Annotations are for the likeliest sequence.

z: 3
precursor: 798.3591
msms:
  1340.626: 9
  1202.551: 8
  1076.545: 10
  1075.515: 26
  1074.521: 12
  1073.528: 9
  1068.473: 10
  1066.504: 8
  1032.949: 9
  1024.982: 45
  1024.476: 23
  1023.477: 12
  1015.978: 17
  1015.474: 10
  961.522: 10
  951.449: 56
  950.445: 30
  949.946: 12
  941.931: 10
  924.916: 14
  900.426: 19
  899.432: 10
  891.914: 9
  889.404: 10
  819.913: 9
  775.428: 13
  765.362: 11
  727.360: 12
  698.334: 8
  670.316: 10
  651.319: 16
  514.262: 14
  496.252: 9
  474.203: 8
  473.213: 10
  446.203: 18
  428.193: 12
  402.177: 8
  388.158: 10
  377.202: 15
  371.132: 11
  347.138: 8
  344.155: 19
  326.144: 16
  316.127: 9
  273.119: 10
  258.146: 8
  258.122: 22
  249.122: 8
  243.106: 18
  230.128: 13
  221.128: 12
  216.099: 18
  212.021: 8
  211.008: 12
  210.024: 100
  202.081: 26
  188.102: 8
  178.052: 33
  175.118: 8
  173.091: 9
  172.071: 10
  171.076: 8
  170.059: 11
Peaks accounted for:
y1	175.12
y6	775.43
y8	961.52
y9	1076.55
y15^2	889.40
y16^2	924.92
y18^2	1032.95
y19^2	1068.47
b2	258.12
a2	230.13
Top candidate: WAASEAGNDNWDDSVLTKEER
ID confidence: probable, 90%
PTMs: none
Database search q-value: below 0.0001
Measured neutral mass: 2392.055 Da
Order taken from the database: W1-A2, S4-E5, G7-D12, S14-V15, L16-E20

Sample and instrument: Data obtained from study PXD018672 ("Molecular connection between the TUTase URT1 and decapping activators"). The sample originates from Arabidopsis thaliana. The sample was digested using trypsin.